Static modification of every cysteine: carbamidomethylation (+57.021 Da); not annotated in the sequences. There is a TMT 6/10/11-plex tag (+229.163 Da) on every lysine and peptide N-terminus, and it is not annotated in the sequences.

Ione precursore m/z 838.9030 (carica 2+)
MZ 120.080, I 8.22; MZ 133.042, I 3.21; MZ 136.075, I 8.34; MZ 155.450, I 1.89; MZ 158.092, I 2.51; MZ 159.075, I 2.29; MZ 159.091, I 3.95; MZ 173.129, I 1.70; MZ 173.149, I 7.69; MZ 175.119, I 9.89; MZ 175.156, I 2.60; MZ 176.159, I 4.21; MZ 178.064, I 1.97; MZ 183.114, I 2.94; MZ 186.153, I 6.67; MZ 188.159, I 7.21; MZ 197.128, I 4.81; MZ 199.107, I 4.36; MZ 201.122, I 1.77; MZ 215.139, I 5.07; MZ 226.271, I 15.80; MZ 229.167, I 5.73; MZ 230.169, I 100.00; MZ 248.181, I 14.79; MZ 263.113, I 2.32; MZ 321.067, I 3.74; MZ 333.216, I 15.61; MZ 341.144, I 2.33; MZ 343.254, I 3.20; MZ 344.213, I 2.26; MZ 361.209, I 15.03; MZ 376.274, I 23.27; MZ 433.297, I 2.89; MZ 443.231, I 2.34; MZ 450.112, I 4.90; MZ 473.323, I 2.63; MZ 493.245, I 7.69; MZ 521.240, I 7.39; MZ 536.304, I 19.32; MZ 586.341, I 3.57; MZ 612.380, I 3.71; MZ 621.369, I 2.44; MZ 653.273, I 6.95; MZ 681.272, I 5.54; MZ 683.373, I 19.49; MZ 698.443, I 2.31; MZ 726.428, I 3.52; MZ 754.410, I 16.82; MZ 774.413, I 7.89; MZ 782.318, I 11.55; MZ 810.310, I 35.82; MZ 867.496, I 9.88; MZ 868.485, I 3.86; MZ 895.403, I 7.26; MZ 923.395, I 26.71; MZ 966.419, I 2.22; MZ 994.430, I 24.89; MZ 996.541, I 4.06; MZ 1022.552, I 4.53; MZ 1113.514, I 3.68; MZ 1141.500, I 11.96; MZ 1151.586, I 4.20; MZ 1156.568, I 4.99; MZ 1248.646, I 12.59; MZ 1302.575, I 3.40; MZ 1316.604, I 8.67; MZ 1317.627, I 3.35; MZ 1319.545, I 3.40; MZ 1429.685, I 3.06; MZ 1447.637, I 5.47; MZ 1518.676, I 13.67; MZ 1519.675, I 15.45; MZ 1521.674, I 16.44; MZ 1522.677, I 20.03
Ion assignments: {"y1 +K": 376.274, "y2 +C": 536.304, "y3 +F": 683.373, "y4 +A": 754.410, "y5 +L": 867.496, "y6 +E": 996.541, "y7 +C": 1156.568, "y8 +C": 1316.604, "b1 +M": 361.209, "b2 +C": 521.240, "b3 +C": 681.272, "b4 +E": 810.310, "b5 +L": 923.395, "b6 +A": 994.430, "b7 +F": 1141.500, "a1": 333.216, "a2": 493.245, "a3": 653.273, "a4": 782.318, "a5": 895.403, "CC internal": 321.067, "CCE internal": 450.112, "imm. F": 120.080, "imm. C(cam)": 133.042, "intact tag": 230.169}
Call: MCCELAFCK
Estimated confidence: 99%
Elemental formula: C65[13C]8H119N15[15N]2O19S4
Calculated mass: 1675.7960 Da
Precursor error: -2.7 ppm
Intensity explained: 60%
Backbone bonds with an ion: 8 of 8
Residues whose order the peaks leave open: none

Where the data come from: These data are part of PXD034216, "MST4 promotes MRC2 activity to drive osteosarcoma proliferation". The specimen is from Homo sapiens. Sample details: strain: SaOS-2; material: osteosarcoma cells; tmt mix: MST4 overexpression and empty vector control, three replicates each. The proteins had been digested by trypsin. The instrument was Orbitrap Fusion, and the fragmentation method was HCD.